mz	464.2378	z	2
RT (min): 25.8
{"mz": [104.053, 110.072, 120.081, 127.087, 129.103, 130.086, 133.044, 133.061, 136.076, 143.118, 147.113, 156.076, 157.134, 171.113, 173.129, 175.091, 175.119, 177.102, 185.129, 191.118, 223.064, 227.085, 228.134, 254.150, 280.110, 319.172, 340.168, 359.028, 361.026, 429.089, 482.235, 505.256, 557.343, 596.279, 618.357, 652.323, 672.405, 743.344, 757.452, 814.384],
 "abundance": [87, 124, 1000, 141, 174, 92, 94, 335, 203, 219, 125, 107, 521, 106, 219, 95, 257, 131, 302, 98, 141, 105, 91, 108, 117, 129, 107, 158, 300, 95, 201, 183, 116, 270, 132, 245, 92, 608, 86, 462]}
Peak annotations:
175.119,y1
319.172,y3
482.235,y4
596.279,y5
743.344,y6
814.384,y7
185.129,b2
157.134,a2
120.081,Imm-F
136.076,Imm-Y
Assignment: IAFNYGSR
Certainty: 0.99
Elemental formula: C42H62N12O12; Mass error: +0.0 ppm; Cleavages seen: 6 of 7; Precursor neutral mass: 926.461 Da; Peptide ends: one end was not made by the enzyme; Stretches of unproven order: G6-S7

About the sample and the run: The digestion used trypsin. How were the spectra acquired? On Q Exactive HF, using HCD.